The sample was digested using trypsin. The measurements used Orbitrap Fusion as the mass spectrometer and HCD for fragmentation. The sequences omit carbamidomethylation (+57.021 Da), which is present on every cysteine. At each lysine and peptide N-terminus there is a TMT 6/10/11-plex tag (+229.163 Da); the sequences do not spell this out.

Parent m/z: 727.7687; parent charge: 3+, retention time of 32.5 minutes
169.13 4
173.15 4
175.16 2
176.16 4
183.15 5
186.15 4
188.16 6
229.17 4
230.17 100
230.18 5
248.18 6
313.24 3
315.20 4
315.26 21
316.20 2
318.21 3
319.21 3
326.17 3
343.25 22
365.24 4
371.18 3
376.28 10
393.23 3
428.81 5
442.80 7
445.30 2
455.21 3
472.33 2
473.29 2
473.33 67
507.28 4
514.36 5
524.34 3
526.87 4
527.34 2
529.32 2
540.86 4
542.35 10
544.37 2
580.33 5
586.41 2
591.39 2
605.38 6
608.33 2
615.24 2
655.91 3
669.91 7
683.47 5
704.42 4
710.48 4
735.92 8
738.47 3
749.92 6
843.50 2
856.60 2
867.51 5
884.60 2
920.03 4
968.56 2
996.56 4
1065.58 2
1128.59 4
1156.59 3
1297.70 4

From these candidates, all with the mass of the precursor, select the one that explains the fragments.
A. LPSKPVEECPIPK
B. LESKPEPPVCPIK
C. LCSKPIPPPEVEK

LPSKPVEECPIPK, labeled A.

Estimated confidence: almost certain
Peak assignments: 376.28 y1, 473.33 y2, 586.41 y3, 683.47 y4, 843.50 y5, 1297.70 y9, 920.03 y12^2, 343.25 b1, 527.34 b3, 884.60 b4, 442.80 b4^2, 540.86 b6^2, 605.38 b7^2, 669.91 b8^2, 749.92 b9^2, 315.26 a1, 856.60 a4, 326.17 int(PVE), 371.18 int(CPI), 455.21 int(PVEE), 524.34 int(PSK-H2O), 542.35 int(PSK), 615.24 int(PVEEC), 738.47 int(PSKPV), 867.51 int(PSKPVE), 230.17 cleaved tag